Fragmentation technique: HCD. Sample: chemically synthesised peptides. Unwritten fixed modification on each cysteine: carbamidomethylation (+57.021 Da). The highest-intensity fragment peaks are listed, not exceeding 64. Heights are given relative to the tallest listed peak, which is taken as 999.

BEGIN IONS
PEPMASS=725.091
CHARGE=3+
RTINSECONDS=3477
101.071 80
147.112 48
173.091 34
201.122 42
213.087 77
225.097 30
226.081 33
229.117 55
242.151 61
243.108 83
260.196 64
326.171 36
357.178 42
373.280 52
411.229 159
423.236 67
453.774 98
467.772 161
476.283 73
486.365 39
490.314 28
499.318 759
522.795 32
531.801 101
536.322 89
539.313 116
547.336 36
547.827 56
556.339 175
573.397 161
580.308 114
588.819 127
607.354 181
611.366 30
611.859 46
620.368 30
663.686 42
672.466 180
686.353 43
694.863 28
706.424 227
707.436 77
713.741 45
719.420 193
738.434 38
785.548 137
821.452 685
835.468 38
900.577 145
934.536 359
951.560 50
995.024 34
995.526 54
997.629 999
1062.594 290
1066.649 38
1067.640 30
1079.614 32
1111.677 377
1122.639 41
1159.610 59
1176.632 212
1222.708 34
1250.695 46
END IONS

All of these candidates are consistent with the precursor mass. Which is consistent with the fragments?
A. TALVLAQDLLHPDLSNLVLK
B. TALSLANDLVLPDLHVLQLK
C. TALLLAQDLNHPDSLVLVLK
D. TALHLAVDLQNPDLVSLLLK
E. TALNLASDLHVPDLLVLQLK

Candidate D, TALHLAVDLQNPDLVSLLLK. Series b and y, matched ions: 3 for A, 3 for B, 3 for C, 27 for D and 3 for E.

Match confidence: confident
Peak annotations: imm. Q (101.071), y1 (147.112), b2 (173.091), SL internal (201.122), PD internal (213.087), DL internal (229.117), LQ internal (242.151), QN internal (243.108), y2 (260.196), PDL internal (326.171), DLQ internal (357.178), y3 (373.280), b8 2+ (411.229), b4 (423.236), b9 2+ (467.772), y4 (486.365), y9-H2O 2+ (490.314), y9 2+ (499.318), b10-H2O 2+ (522.795), b10 2+ (531.801), b5 (536.322), y10-H2O 2+ (547.336), y10-NH3 2+ (547.827), y10 2+ (556.339), y5 (573.397), b11-NH3 2+ (580.308), b11 2+ (588.819), b6 (607.354), y11-H2O 2+ (611.366), y11-NH3 2+ (611.859), y11 2+ (620.368), y6 (672.466), b13-NH3 2+ (686.353), b13 2+ (694.863), b7 (706.424), precursor-NH3 3+ (719.420), y7 (785.548), b8 (821.452), y8 (900.577), b9 (934.536), y9 (997.629), b10 (1062.594), y10 (1111.677), b11-NH3 (1159.610), b11 (1176.632), y11-NH3 (1222.708)